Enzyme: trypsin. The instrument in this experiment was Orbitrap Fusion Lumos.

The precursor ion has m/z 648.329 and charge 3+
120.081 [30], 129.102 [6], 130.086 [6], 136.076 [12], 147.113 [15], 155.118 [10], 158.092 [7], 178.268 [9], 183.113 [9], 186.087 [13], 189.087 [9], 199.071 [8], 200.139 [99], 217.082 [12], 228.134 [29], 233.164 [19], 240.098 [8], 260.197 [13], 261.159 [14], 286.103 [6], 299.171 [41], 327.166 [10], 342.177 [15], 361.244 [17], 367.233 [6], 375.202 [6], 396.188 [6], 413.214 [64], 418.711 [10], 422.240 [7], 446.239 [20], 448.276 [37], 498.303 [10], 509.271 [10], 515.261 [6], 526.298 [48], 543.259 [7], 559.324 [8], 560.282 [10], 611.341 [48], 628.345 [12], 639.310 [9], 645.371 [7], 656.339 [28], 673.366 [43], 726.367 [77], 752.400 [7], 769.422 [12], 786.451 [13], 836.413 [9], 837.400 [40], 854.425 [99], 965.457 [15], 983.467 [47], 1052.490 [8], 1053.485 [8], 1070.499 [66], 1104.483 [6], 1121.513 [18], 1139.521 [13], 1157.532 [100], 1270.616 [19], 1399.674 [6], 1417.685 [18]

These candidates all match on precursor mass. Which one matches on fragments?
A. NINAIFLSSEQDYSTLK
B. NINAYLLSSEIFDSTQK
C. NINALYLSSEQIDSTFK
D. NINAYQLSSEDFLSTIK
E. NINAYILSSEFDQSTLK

Candidate A. A count of matched b and y ions gives 18 for A, 4 for B, 6 for C, 7 for D and 7 for E.

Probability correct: 99%
Peak identities: 120.081: immonium F, 129.102: y1-H2O, 130.086: y1-NH3, 136.076: immonium Y, 147.113: y1, 158.092: internal NA-CO, 186.087: internal NA, 189.087: internal ST, 199.071: internal SE-H2O, 200.139: a2, 217.082: internal SE, 228.134: b2, 233.164: internal IF-CO, 260.197: y2, 261.159: internal IF, 299.171: internal INA, 342.177: b3, 361.244: y3, 396.188: b4-NH3, 413.214: b4, 418.711: y7-H2O²⁺, 446.239: internal NAIF, 448.276: y4, 498.303: a5, 509.271: b5-NH3, 526.298: b5, 611.341: y5, 645.371: a6, 656.339: b6-NH3, 673.366: b6, 726.367: y6, 769.422: b7-NH3, 786.451: b7, 836.413: y7-H2O, 837.400: y7-NH3, 854.425: y7, 965.457: y8-H2O, 983.467: y8, 1052.490: y9-H2O, 1053.485: y9-H2O+i, 1070.499: y9, 1139.521: y10-H2O, 1157.532: y10, 1270.616: y11, 1399.674: y12-H2O, 1417.685: y12